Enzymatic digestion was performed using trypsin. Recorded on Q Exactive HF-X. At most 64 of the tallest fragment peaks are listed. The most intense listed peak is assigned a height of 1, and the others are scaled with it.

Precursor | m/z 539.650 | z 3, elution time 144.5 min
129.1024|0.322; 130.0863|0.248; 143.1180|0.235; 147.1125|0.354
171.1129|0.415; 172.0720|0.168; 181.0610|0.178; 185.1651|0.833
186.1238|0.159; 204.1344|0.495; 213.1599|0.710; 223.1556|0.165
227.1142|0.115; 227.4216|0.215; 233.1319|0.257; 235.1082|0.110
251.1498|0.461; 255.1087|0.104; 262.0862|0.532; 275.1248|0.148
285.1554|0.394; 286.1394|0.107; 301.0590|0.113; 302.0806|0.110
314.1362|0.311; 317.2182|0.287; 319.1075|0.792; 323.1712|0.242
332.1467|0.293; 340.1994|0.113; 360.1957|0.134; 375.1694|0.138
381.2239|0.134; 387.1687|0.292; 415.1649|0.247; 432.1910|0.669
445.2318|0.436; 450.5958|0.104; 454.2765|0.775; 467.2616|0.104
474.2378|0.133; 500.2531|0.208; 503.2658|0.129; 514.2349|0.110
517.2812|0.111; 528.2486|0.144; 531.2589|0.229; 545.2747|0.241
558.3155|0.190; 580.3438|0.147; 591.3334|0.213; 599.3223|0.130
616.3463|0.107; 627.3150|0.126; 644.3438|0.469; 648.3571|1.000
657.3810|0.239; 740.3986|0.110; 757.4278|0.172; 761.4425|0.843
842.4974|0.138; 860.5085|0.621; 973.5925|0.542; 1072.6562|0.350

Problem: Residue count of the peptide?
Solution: The peptide is 15 residues long.

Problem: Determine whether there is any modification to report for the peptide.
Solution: Yes. The peptide carries the following: oxidation on M4.

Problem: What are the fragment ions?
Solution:
y(1)+	147.1125
y(2)+	204.1344
y(3)+	317.2182
y(4)+	454.2765
y(5)+	591.3334
y(6)+	648.3571
y(7)+	761.4425
y(7)++	381.2239
y(8)+	860.5085
y(9)+	973.5925
y(10)+	1072.6562
b(2)+	171.1129
b(3)+	285.1554
b(4)+	432.1910
b(5)+	545.2747
b(6)+	644.3438
b(7)+	757.4278
y(1)-H2O+	129.1024
y(1)-NH3+	130.0863
y(2)-H2O+	186.1238
b(4)-NH3+	415.1649
b(5)-NH3+	528.2486
b(6)-CH4SO+	580.3438
b(6)-NH3+	627.3150
b(7)-NH3+	740.3986
a(2)+	143.1180
a(5)+	517.2812
a(6)+	616.3463
internal-GN	172.0720
internal-IV-CO	185.1651
internal-IV	213.1599
internal-HL-CO	223.1556
internal-HL	251.1498
internal-NM(ox)	262.0862
internal-HH	275.1248
internal-GNM(ox)	319.1075
internal-GHH	332.1467
internal-M(ox)IV	360.1957
internal-NM(ox)I	375.1694
internal-LGHH	445.2318
internal-NM(ox)IV	474.2378

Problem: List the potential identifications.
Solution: LGNM(ox)IVIVLGHHLGK [0.99]

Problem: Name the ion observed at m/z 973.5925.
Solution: The signal at m/z 973.5925 corresponds to y(9)+, namely the last 9 residues (IVLGHHLGK), charge 1+.